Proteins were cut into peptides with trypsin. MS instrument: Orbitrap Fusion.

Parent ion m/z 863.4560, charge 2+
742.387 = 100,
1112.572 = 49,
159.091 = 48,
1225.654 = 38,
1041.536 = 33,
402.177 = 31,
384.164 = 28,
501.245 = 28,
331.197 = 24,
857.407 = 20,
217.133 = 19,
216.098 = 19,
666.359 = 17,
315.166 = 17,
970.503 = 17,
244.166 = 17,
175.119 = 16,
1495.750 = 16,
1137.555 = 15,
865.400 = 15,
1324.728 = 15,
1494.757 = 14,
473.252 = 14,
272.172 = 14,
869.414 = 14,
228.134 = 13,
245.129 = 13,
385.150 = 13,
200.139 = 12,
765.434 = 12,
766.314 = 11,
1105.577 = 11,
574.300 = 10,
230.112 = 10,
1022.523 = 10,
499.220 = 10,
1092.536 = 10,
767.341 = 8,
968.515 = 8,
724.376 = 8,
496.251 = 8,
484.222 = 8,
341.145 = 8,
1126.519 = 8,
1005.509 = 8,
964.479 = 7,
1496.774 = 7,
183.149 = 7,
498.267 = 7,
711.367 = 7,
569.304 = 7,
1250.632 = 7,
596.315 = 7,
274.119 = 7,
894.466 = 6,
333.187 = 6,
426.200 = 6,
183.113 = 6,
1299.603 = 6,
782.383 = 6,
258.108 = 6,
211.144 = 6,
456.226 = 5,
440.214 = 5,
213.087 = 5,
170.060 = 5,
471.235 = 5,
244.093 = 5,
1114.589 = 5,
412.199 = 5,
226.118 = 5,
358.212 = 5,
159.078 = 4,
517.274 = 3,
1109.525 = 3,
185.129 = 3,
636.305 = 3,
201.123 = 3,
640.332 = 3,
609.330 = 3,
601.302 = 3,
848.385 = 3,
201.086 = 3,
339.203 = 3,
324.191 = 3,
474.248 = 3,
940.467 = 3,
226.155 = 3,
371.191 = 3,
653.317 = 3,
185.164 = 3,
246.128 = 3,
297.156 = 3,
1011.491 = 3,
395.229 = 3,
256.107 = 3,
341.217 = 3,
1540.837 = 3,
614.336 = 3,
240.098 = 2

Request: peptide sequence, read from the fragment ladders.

Given a precursor m/z of 863.4560 and a charge of 2+, the neutral mass equals 1724.897 Da.

From the C-terminus, the y series, with water plus one proton (19.018) as its origin:
y2 244.166: +225.148 = a gap that fits K + P (order open)
y3 331.197: +87.031 = S
y4 517.274: +186.077 = W
y5 574.300: +57.026 = G
y7 742.387: +168.087 = a gap that fits A + P (order open)
y8 857.407: +115.020 = D
y9 970.503: +113.096 = L/I
y10 1041.536: +71.033 = A
y11 1112.572: +71.036 = A
y12 1225.654: +113.082 = L/I
y13 1324.728: +99.074 = V
What is left from the last y ion to MH+: 401.18 = a gap that this step does not resolve

Starting from a proton (1.007), the b series reads from the N-terminus:
b2 274.119: +273.112 = a gap that fits C(+57.02) + L/I, or S + W (order open)
b3 402.177: +128.058 = Q
b4 501.245: +99.068 = V
b5 614.336: +113.091 = L/I

So far the sequence reads <gap 273.112>QVLAALD<gap 168.087>GWS<gap 225.148>, with masses in place of the unread parts. Any L could be I.

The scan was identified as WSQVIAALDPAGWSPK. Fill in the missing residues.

- WS: calculated 273.111, observed 273.112
- PA: calculated 168.090, observed 168.087
- PK: calculated 225.148, observed 225.148
The whole peptide comes to 1724.889 Da, against 1724.897 measured.

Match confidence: probable
Interpreted peaks: 159.09 (imm. W), 185.13 (int. IA), 200.14 (int. QV-CO), 213.09 (int. DP), 216.10 (int. SQ), 226.12 (int. PAG), 226.16 (y2-H2O), 228.13 (int. QV), 244.17 (y2), 256.11 (b2-H2O), 274.12 (b2), 297.16 (int. SQV-H2O), 315.17 (int. SQV), 331.20 (y3), 341.15 (int. DPAG), 341.22 (int. QVI), 371.19 (int. AALD), 384.16 (b3-H2O), 385.15 (b3-NH3), 402.18 (b3), 412.20 (int. PAGW), 473.25 (a4), 484.22 (b4-NH3), 501.25 (b4), 517.27 (y4), 574.30 (y5), 596.32 (b5-H2O), 614.34 (b5), 724.38 (y7-H2O), 742.39 (y7), 857.41 (y8), 970.50 (y9), 1041.54 (y10), 1112.57 (y11), 1225.65 (y12), 1324.73 (y13)
Likely interfering peptide: VPDQPDNVVQPFIDQEVGLYASR/3 at m/z 862.77, with 175.12 (y1), 333.19 (y3), 440.21 (b4), 496.25 (y4), 666.36 (y6), 865.40 (b8), 894.47 (y8), 964.48 (b9), 1022.52 (y9), 1092.54 (b10), 1137.56 (y10), 1250.63 (y11), 1494.76 (y13)